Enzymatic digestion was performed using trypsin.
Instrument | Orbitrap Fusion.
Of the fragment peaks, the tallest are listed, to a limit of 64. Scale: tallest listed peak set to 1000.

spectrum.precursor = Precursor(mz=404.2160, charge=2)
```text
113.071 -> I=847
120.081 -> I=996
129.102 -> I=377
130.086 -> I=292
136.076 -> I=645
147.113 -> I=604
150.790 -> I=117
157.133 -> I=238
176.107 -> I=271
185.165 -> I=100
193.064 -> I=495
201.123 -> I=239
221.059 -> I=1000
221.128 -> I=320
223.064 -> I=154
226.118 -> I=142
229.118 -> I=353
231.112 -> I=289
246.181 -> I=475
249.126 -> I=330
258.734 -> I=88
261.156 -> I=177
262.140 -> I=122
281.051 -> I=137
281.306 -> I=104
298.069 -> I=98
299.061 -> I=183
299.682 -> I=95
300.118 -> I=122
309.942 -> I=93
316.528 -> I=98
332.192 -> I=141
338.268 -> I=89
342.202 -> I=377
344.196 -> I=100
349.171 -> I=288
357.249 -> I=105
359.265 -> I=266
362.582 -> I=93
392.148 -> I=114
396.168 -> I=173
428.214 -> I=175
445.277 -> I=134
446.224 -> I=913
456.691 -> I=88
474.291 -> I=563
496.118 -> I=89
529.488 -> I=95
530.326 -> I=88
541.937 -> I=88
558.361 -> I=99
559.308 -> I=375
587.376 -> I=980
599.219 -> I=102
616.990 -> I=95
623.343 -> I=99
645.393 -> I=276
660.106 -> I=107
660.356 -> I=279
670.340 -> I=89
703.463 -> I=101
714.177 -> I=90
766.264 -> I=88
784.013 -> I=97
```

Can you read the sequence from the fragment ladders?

With a charge of 2+, the precursor at m/z 404.2160 amounts to 806.417 Da as a neutral molecule.

y series, C-terminal end first, starting from the mass of water plus a proton (19.018):
y1 147.113: +128.095 = K
y2 262.140: +115.027 = D
y3 349.171: +87.031 = S
y4 446.224: +97.053 = P
y5 559.308: +113.084 = L/I
y6 660.356: +101.048 = T
Gap from the last y ion to MH+: 147.07 = F

The matched sequence, FTLPSDK, has a theoretical mass of 806.417 Da. The ladders do not distinguish L from I.

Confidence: 99%
Fragment annotation: 120.081 [imm F]; 446.224 [y(4)]; 147.113 [y(1)]; 129.102 [y(1)-H2O]; 559.308 [y(5)]; 249.126 [b(2)]; 221.128 [a(2)]; 130.086 [y(1)-NH3]; 231.112 [b(2)-H2O]; 349.171 [y(3)]; 660.356 [y(6)]; 428.214 [y(4)-H2O]; 300.118 [int PSD]; 262.140 [y(2)]; 344.196 [b(3)-H2O]